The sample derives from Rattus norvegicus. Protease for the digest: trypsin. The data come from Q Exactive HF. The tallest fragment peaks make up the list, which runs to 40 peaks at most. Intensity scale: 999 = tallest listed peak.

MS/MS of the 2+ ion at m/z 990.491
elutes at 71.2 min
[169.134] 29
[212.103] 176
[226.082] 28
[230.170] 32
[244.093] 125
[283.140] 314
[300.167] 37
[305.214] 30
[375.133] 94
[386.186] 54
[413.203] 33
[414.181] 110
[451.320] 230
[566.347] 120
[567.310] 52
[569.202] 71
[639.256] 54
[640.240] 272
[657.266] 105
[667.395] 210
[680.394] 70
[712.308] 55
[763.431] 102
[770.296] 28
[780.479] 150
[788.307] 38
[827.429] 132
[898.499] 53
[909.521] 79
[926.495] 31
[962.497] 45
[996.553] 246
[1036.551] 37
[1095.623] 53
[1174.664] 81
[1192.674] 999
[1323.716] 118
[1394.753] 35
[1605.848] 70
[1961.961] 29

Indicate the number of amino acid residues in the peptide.
15 residues in total.

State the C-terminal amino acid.
K, lysine.

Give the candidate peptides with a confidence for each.
  QDMPNAMPVSELTDK[TMTpro] - confident

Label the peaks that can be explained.
* 212.103 = int. PN
* 226.082 = b2-H2O
* 244.093 = b2
* 283.140 = int. PNA
* 305.214 = whole tag
* 375.133 = b3
* 413.203 = int. PVSE
* 414.181 = int. MPNA
* 451.320 = y1
* 566.347 = y2
* 569.202 = b5-NH3
* 639.256 = b6-H2O
* 640.240 = b6-NH3
* 657.266 = b6
* 667.395 = y3
* 770.296 = b7-H2O
* 780.479 = y4
* 788.307 = b7
* 909.521 = y5
* 996.553 = y6
* 1095.623 = y7
* 1174.664 = y8-H2O
* 1192.674 = y8
* 1323.716 = y9
* 1394.753 = y10
* 1605.848 = y12

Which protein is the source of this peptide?
ADP-ribosylation factor 5 (Arf5, P84083), residues 128 to 142.

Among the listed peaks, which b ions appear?
b2, b3, b6 and b7.